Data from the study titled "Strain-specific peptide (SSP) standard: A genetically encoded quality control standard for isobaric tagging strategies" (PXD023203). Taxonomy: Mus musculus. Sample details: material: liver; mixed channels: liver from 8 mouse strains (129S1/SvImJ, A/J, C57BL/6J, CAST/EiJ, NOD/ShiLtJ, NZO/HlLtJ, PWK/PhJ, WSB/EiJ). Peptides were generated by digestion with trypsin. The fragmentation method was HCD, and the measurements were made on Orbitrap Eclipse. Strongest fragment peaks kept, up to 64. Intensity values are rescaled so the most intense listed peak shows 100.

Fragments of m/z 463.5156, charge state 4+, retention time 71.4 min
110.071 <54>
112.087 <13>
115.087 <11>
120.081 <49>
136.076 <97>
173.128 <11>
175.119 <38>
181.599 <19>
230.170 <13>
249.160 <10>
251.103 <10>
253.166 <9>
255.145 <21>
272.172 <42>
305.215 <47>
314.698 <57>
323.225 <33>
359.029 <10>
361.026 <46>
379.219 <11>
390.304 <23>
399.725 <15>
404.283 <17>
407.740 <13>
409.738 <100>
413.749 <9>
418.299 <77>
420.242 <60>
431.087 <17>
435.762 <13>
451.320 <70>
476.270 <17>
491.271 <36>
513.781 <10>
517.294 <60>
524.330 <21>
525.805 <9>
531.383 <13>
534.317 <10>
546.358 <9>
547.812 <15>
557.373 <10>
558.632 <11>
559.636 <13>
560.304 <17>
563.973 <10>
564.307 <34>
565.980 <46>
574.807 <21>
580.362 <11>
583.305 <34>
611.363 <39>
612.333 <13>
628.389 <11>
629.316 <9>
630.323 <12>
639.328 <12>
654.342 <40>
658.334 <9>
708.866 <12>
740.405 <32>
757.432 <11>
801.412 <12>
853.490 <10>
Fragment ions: 175.12 [y1], 272.17 [y2], 628.39 [y5], 314.70 [y5++], 757.43 [y6], 379.22 [y6++], 435.76 [y7++], 517.29 [y8++], 574.81 [y9++], 639.33 [y10++], 418.30 [b1], 409.74 [b4++], 491.27 [b5++], 547.81 [b6++], 612.33 [b7++], 255.15 [y2-NH3], 524.33 [y4-NH3], 611.36 [y5-NH3], 740.41 [y6-NH3], 853.49 [y7-NH3], 630.32 [y10-H2O++], 708.87 [y11-NH3++], 557.37 [b2-NH3], 390.30 [a1], 112.09 [R-NH3 immonium], 136.08 [Y immonium], 305.22 [cleaved tag]
Sequences that fit:
1. (+304.21)-LREDYLESLRPR [99%]
Chemical formula: C75[13C]7H136N22[15N]2O24
Calculated mass: 1850.0335 Da
Backbone bonds with an ion: 9 of 11
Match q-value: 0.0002
Observed mass: 1850.033 Da
Order not fixed by the main ion series: S8-R10